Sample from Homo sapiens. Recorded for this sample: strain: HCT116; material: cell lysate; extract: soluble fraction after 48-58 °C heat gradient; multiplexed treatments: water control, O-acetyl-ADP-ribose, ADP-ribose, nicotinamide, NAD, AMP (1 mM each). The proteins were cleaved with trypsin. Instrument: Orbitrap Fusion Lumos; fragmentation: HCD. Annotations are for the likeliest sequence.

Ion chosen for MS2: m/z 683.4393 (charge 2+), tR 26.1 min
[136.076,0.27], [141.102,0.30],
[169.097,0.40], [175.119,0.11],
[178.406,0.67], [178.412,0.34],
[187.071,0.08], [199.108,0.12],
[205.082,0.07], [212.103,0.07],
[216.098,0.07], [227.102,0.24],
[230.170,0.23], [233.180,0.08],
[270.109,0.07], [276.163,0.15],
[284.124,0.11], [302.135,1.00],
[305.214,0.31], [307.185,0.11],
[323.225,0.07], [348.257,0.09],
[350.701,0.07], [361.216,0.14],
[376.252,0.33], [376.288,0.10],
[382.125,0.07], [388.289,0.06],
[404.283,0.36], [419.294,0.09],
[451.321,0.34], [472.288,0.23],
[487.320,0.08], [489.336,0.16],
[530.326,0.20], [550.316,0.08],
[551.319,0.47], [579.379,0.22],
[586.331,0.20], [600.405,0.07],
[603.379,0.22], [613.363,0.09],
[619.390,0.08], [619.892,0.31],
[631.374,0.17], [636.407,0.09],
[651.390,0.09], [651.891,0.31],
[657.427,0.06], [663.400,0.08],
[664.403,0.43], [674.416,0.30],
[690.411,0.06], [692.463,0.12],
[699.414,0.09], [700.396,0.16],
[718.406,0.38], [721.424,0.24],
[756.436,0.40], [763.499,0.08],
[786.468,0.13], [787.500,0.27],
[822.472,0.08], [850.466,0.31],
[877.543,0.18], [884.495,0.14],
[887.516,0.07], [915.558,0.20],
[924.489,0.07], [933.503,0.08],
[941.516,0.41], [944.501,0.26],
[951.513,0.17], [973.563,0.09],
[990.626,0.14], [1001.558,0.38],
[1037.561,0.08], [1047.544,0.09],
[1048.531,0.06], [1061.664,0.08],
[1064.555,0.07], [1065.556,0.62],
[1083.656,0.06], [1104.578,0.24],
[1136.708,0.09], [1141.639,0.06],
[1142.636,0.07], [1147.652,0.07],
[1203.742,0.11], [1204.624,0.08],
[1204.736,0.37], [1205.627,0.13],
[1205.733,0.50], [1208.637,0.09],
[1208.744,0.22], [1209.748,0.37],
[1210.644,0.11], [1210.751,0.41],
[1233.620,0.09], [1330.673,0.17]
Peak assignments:
451.321  y1 +K[TMTpro]
579.379  y2 +Q
692.463  y3 +I
763.499  y4 +A
877.543  y5 +N
990.626  y6 +I
376.252  b1 +[TMTpro]-A
489.336  b2 +I
603.379  b3 +N
674.416  b4 +A
787.500  b5 +I
915.558  b6 +Q
348.257  a1
305.214  whole tag
Call: [TMTpro]-AINAIQK[TMTpro]
Conf.: 0.90
Close rivals: none
Chemical formula: C49[13C]14H110N12[15N]4O16
Monoisotopic mass: 1364.8637 Da
Intensity explained: 15%
Precursor neutral mass: 1364.864 Da
Order not fixed by the main ion series: none